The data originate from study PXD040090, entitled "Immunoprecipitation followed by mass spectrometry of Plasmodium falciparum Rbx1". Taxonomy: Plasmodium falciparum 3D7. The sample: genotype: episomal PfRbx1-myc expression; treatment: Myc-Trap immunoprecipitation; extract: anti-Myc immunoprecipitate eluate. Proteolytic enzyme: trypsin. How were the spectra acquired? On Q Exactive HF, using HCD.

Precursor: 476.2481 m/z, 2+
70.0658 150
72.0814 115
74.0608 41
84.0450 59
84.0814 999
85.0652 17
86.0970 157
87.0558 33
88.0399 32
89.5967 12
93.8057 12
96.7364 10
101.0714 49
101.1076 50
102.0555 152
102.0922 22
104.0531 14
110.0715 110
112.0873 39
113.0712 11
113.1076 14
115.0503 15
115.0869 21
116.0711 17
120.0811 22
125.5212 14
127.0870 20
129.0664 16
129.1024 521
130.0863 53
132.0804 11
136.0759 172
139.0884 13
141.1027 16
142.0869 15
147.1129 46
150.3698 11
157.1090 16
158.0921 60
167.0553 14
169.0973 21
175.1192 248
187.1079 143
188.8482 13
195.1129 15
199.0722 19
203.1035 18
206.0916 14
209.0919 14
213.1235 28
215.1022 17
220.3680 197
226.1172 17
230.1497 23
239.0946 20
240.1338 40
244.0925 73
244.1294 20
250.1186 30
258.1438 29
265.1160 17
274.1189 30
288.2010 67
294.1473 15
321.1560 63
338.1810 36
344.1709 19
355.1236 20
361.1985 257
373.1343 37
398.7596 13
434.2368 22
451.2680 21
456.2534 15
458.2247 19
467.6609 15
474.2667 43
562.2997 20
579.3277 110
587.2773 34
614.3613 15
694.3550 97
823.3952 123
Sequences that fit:
* KEDQIYR: 0.99
Chemical formula: C41H66N12O14; Mass error: -0.5 ppm; Share of listed intensity explained: 51%; Bonds covered: 6 of 6; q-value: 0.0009; Source protein: Heat shock protein 90, putative (PF3D7_1443900, Q8IL32); Residues the ladder does not order: none
Peak annotations:
- y1 +R, 175.1192
- y2 +Y, 338.1810
- y3 +I, 451.2680
- y4 +Q, 579.3277
- y5 +D, 694.3550
- y6 +E, 823.3952
- b2 +KE, 258.1438
- y1-H2O, 157.1090
- y1-NH3, 158.0921
- y2-NH3, 321.1560
- y3-NH3, 434.2368
- y4-NH3, 562.2997
- b2-H2O, 240.1338
- a1, 101.1076
- a2, 230.1497
- internal EDQ-H2O, 355.1236
- internal EDQ, 373.1343
- immonium E-H2O, 84.0450
- immonium K-NH3, 84.0814
- immonium L/I, 86.0970
- immonium D, 88.0399
- immonium Q, 101.0714
- immonium E, 102.0555
- immonium R-NH3, 112.0873
- immonium Y, 136.0759